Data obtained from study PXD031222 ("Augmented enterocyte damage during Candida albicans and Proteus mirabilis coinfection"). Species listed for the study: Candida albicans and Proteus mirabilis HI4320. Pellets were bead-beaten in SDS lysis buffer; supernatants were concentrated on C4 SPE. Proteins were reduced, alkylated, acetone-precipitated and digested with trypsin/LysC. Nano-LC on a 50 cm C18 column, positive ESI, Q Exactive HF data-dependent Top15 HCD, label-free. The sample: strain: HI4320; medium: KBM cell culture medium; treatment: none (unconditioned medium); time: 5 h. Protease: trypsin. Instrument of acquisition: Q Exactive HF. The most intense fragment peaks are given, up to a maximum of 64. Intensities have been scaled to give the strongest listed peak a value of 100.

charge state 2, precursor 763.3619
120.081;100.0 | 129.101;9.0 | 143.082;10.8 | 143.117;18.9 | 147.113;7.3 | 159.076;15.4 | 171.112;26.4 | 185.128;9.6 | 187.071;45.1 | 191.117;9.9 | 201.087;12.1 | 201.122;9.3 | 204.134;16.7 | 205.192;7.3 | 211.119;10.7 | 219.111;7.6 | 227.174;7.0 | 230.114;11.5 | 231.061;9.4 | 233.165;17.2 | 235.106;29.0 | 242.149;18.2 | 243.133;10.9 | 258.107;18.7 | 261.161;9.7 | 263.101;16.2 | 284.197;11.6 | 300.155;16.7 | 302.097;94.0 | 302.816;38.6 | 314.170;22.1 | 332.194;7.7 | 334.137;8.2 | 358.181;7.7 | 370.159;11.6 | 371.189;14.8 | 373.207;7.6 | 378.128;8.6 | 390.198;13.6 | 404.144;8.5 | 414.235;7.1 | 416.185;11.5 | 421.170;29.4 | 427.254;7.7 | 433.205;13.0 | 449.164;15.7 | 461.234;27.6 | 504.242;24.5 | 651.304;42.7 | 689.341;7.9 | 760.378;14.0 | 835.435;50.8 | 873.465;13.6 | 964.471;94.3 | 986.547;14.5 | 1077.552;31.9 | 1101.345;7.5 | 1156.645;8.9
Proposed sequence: ADDFIEALFAREE 0.99
Modified residues: none; Chemical formula: C68H100N16O24; Precursor mass error: -0.3 ppm; Explained intensity: 64%; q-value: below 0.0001; Protein match: Signal recognition particle receptor FtsY (ftsY, B4EX04); Location: 600-612
Labelled peaks: 120.08 [immonium F], 159.08 [a2], 185.13 [int AL], 187.07 [b2], 191.12 [int FA-28], 201.09 [int EA], 219.11 [int FA], 231.06 [int DD], 233.17 [int FI-28], 235.11 [int DF-28], 243.13 [int IE], 261.16 [int FI], 263.10 [int DF], 302.10 [b3], 314.17 [int IEA], 332.19 [int ALF], 378.13 [int DDF], 416.19 [y3-17], 421.17 [a4], 427.25 [int IEAL], 433.21 [y3], 449.16 [b4], 504.24 [y4], 651.30 [y5], 835.44 [y7], 964.47 [y8], 1077.55 [y9]
Likely interfering peptide: VAAEGIILAEVAADGK [z=2] - 147.11 [y1], 171.11 [b2], 204.13 [y2], 242.15 [b3], 371.19 [b4], 390.20 [y4], 461.23 [y5], 689.34 [y7], 760.38 [y8], 873.47 [y9], 986.55 [y10]